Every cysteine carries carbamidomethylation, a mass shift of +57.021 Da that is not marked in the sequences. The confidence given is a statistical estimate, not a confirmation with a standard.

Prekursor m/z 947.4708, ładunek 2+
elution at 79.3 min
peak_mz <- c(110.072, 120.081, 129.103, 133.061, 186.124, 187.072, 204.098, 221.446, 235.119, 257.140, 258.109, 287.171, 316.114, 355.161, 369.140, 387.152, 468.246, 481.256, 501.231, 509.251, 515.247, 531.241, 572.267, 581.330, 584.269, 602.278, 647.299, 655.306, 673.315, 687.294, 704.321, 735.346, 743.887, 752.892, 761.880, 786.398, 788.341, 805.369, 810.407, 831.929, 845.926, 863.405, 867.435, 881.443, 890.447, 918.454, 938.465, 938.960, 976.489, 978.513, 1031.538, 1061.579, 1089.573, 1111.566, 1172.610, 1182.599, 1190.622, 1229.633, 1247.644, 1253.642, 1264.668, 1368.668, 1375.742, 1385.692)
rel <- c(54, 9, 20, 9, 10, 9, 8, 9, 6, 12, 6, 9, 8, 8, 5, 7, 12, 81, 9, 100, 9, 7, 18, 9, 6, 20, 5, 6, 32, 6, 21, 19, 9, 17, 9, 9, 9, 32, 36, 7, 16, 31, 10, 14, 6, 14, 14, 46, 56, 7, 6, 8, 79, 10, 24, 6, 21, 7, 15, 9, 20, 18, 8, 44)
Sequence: (pyro)-QIFHPEQLITGKEDAAN
Conf.: tentative, 50%
Alternatives: (pyro)-QLFHPEQLITGKEDAAN (tentative, 50%)
Peak annotations (best match):
imm(H): 110.072
imm(F): 120.081
y1: 133.061
internal GK: 186.124
y2-NH3: 187.072
y2: 204.098
internal HP: 235.119
y3-NH3: 258.109
internal TGK: 287.171
internal EDA: 316.114
b3-NH3: 355.161
internal EDAA: 387.152
internal PEQL: 468.246
a4: 481.256
b4: 509.251
internal PEQLI: 581.330
y6: 647.299
y7-NH3: 687.294
y7: 704.321
b6: 735.346
b13-H2O++: 743.887
b13++: 752.892
y14++: 761.880
y8-NH3: 788.341
y8: 805.369
b14++: 810.407
b15++: 845.926
b7: 863.405
b16++: 881.443
y9: 918.454
p-H2O++: 938.465
p-NH3++: 938.960
b8: 976.489
y10: 1031.538
a9: 1061.579
b9: 1089.573
b10-H2O: 1172.610
b10: 1190.622
b11-H2O: 1229.633
b11: 1247.644
y13-NH3: 1368.668
b12: 1375.742
y13: 1385.692

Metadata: Biological source: Homo sapiens. Experimental condition: material: bladder tissue; method: LC-MS/MS, Q Exactive HF. The peptide ions were fragmented by HCD.